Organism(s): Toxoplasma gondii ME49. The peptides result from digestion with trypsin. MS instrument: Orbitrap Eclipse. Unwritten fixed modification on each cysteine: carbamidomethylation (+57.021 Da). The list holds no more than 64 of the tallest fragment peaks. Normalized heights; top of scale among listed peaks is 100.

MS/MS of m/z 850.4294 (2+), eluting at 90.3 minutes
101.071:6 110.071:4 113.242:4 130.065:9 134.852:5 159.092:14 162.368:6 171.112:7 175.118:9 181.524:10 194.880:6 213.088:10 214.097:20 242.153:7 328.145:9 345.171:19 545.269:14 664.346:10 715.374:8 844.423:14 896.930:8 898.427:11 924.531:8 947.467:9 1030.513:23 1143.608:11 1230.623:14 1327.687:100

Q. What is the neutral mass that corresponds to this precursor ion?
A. 1698.844 Da; that is (m/z − 1.00728) times 2.

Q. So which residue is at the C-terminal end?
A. The residue is arginine (R).

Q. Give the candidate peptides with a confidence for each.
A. {"WWPSLSVEAVSGPER": "99%"}

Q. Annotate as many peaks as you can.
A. 159.09 -> immonium W; 171.11 -> internal AV; 175.12 -> y1; 345.17 -> a2; 545.27 -> y5; 664.35 -> y13^2+; 715.37 -> y7; 844.42 -> y8; 1030.51 -> y10; 1143.61 -> y11; 1230.62 -> y12; 1327.69 -> y13

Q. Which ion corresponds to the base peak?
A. The signal at m/z 1327.687 is annotated y13: the last 13 residues (PSLSVEAVSGPER), charge 1+.